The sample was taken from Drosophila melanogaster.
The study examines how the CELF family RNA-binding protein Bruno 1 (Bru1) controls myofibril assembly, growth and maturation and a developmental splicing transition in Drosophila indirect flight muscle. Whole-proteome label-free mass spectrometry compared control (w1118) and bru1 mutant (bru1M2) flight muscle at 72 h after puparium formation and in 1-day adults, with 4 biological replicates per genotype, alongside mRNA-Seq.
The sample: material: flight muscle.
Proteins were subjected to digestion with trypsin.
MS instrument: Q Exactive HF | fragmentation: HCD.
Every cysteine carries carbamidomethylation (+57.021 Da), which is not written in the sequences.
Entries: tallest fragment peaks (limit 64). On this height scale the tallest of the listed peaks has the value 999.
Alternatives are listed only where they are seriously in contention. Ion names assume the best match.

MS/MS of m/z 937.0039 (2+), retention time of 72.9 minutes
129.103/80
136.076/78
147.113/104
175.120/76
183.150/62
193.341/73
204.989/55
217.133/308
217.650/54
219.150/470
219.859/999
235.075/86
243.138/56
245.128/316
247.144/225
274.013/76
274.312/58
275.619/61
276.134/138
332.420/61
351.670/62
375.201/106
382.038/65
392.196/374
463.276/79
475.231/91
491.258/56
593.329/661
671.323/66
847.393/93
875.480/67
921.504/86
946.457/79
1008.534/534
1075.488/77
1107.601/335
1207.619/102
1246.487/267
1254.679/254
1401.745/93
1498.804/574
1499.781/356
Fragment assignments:
ion	m/z
y1-H2O	129.103
Imm-Y	136.076
y1	147.113
internal PF-CO	217.133
a2	219.150
internal PF	245.128
b2	247.144
internal FQ	276.134
b3	375.201
internal PFF	392.196
y5	593.329
y8	921.504
y9	1008.534
y10	1107.601
y11	1254.679
y12	1401.745
y13	1498.804
Candidate sequences:
  VFQPFFVSTNLPYSVK | high, 90%
Modifications: none; Chemical formula: C92H133N19O23; Calculated mass: 1871.9822 Da; Mass error: +5.9 ppm; Intensity explained: 60%; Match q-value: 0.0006; Residues the ladder does not order: V1-F2, T9-L11, P12-V15